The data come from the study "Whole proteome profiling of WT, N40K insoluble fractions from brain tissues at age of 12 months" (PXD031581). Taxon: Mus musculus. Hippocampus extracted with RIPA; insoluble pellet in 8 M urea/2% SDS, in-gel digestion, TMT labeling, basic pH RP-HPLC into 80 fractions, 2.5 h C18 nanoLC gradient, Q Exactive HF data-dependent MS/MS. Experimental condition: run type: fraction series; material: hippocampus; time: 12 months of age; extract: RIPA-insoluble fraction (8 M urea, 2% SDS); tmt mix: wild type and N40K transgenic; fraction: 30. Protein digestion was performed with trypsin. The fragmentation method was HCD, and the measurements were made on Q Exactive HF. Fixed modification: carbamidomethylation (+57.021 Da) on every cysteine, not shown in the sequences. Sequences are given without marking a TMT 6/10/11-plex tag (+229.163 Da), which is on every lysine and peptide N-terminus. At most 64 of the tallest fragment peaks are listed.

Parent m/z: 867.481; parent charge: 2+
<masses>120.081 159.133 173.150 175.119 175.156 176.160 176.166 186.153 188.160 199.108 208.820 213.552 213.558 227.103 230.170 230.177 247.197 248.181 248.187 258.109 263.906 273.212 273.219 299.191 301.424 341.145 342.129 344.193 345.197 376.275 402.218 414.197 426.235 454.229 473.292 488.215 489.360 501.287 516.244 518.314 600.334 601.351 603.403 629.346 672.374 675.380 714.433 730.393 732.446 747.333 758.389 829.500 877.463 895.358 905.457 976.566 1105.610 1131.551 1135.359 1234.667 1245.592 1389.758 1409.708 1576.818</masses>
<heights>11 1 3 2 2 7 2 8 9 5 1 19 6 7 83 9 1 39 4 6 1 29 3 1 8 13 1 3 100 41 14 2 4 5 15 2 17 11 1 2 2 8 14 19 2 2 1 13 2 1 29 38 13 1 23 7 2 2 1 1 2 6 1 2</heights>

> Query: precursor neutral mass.
By the relation M = (m/z − 1.00728) × 2, M is 1732.947 Da.

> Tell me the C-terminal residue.
K, lysine.

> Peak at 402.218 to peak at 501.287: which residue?
Gap 99.069: valine (V), residue mass 99.068.

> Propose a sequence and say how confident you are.
N(deam)GVQEFPENIK (0.99)

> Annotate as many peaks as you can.
imm(F) 120.081, int(PE-CO) 199.108, int(PE) 227.103, whole tag 230.170, int(QE) 258.109, int(PEN) 341.145, b1 345.197, y1 376.275, b2 402.218, int(GVQE) 414.197, int(PENI) 454.229, a3 473.292, int(FPEN) 488.215, y2 489.360, b3 501.287, a4 601.351, y3 603.403, b4 629.346, y4-H2O 714.433, a5 730.393, y4 732.446, b5 758.389, y5 829.500, a6 877.463, b6 905.457, y6 976.566, y7 1105.610, b8 1131.551, b9 1245.592, y10 1389.758